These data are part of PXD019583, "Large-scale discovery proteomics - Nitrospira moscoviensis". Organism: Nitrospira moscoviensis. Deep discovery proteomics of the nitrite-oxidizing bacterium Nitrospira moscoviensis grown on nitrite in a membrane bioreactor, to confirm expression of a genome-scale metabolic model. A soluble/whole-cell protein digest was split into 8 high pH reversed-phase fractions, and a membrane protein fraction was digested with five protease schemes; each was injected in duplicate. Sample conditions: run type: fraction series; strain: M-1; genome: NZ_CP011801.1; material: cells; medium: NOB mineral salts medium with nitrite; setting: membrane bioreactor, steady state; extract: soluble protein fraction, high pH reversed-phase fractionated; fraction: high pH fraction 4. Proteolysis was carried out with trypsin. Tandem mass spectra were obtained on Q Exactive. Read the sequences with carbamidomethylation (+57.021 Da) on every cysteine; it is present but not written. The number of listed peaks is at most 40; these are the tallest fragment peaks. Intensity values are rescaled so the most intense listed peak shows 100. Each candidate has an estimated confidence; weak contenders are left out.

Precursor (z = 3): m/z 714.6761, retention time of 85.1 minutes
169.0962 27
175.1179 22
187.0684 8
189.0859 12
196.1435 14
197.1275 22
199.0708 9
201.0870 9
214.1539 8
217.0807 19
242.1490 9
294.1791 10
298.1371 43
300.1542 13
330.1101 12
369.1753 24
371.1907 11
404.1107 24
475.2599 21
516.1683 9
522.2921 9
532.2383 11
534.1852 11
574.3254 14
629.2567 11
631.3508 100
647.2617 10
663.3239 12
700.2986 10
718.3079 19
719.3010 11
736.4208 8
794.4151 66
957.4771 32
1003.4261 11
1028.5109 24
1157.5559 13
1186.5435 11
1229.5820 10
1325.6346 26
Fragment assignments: 175.1179 y1, 475.2599 y4, 574.3254 y5, 631.3508 y6, 794.4151 y7, 957.4771 y8, 1028.5109 y9, 1157.5559 y10, 1325.6346 y12, 663.3239 y12^2, 217.0807 b2, 534.1852 b5, 647.2617 b6, 718.3079 b7, 199.0708 b2-H2O, 330.1101 b3-H2O, 516.1683 b5-H2O, 629.2567 b6-H2O, 700.2986 b7-H2O, 189.0859 a2, 169.0962 internal PA, 187.0684 internal GE, 197.1275 internal VP, 201.0870 internal AE, 298.1371 internal PAE, 300.1542 internal GEL, 369.1753 internal PAEA, 371.1907 internal GELA, 532.2383 internal PAEAY
Best match: DTMGELAVPAEAYYGVQTAR - near certain
Modifications: none
Molecular formula: C93H144N24O32S
Calculated mass: 2141.0099 Da
Precursor mass error: -1.6 ppm
Explained intensity: 83%
Bond coverage: 13 of 19
Source protein: Fumarate hydratase class II (fumC, A0A0K2GC26)
Protein's organism: Nitrospira moscoviensis
Stretches of unproven order: D1-T2, M3-E5, P9-A10, Q17-A19